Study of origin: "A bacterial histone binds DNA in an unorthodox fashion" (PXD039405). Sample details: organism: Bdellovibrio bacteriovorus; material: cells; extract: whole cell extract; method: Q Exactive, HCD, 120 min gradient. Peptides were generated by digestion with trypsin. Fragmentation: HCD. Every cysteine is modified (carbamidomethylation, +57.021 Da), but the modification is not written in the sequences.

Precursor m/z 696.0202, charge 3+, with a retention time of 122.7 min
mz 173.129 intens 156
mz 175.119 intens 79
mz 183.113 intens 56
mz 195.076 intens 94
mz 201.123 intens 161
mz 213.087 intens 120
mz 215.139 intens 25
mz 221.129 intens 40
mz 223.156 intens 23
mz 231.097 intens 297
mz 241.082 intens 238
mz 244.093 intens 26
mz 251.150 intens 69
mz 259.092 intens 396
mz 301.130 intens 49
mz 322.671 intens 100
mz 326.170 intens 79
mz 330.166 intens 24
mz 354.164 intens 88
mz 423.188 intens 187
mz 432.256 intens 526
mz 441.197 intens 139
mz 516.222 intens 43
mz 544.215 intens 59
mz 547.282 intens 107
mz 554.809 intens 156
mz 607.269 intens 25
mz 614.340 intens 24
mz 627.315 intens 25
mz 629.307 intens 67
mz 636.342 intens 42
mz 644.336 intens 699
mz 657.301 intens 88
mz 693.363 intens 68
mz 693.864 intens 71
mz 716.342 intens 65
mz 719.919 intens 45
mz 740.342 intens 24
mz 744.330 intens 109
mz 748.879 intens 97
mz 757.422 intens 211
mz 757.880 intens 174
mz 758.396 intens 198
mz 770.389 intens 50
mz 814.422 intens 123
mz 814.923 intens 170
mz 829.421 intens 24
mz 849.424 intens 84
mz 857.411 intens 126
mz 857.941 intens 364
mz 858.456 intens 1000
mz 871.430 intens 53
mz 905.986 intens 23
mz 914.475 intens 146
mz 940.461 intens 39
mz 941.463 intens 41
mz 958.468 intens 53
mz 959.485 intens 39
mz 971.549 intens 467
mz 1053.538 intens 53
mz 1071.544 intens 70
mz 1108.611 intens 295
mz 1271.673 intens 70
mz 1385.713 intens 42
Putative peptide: EEISLENYHLTLPDGSLR (0.99)
Mods: none
Molecular formula: C91H144N24O32
Monoisotopic mass: 2085.0378 Da
Matched intensity: 82%
Cleavages seen: 14 of 17
Source protein: Uncharacterized protein (B9G79_05575, A0A1Z3N6H8)
Location: 117-134
Protein's organism: Bdellovibrio bacteriovorus
Precursor neutral mass: 2085.039 Da
Peak assignments: 173.129 -> IS-CO internal; 175.119 -> y1; 183.113 -> IS-H2O internal; 201.123 -> IS internal; 213.087 -> PD internal; 215.139 -> LT internal; 223.156 -> HL-CO internal; 231.097 -> a2; 241.082 -> b2-H2O; 244.093 -> EN internal; 251.150 -> HL internal; 259.092 -> b2; 301.130 -> YH internal; 322.671 -> y6++; 326.170 -> LPD internal; 330.166 -> EIS internal; 354.164 -> b3-H2O; 432.256 -> y4; 441.197 -> b4-H2O; 544.215 -> ENYH internal; 547.282 -> y5; 554.809 -> y10++; 627.315 -> y6-NH3; 636.342 -> y11++; 644.336 -> y6; 693.363 -> y12++; 693.864 -> y12++ isotope; 748.879 -> y13-H2O++; 757.422 -> y7; 757.880 -> y13++; 770.389 -> b13++; 814.422 -> y14++; 814.923 -> y14++ isotope; 849.424 -> y15-NH3++; 857.941 -> y15++; 858.456 -> y8; 914.475 -> y16++; 971.549 -> y9; 1108.611 -> y10; 1271.673 -> y11; 1385.713 -> y12